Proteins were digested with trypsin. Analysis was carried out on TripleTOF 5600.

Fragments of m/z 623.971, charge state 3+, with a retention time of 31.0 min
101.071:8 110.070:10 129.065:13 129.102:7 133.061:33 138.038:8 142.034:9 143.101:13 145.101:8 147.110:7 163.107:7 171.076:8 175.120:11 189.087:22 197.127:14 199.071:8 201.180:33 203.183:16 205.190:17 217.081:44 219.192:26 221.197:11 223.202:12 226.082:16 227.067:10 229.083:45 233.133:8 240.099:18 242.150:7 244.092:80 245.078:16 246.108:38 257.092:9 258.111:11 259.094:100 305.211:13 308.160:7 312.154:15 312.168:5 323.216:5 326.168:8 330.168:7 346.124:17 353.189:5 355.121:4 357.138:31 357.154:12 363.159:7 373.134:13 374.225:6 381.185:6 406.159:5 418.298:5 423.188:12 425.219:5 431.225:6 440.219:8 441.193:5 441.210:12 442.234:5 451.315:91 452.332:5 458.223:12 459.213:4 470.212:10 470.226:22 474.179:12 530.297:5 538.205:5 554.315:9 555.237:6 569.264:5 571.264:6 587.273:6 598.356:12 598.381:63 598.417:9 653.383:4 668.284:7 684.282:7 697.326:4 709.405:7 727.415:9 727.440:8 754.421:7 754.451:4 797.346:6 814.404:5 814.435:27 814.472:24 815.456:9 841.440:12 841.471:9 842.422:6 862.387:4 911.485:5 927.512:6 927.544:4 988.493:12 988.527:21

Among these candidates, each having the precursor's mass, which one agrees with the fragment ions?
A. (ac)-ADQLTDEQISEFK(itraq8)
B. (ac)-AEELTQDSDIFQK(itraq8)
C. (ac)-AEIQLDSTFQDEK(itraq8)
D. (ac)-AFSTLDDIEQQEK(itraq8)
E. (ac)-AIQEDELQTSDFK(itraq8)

The answer is (ac)-ADQLTDEQISEFK(itraq8), option A.

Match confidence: near certain
Peaks accounted for: 101.071 = immonium Q; 229.083 = b2; 305.211 = whole tag; 312.154 = int(LTD-H2O); 330.168 = int(LTD); 346.124 = int(TDE); 357.138 = b3; 373.134 = int(DEQ); 451.315 = y1; 458.223 = int(DQLT); 470.226 = b4; 474.179 = int(TDEQ); 571.264 = b5; 598.381 = y2; 668.284 = b6-H2O; 709.405 = y3-H2O; 727.440 = y3; 797.346 = b7-H2O; 814.472 = y4; 927.544 = y5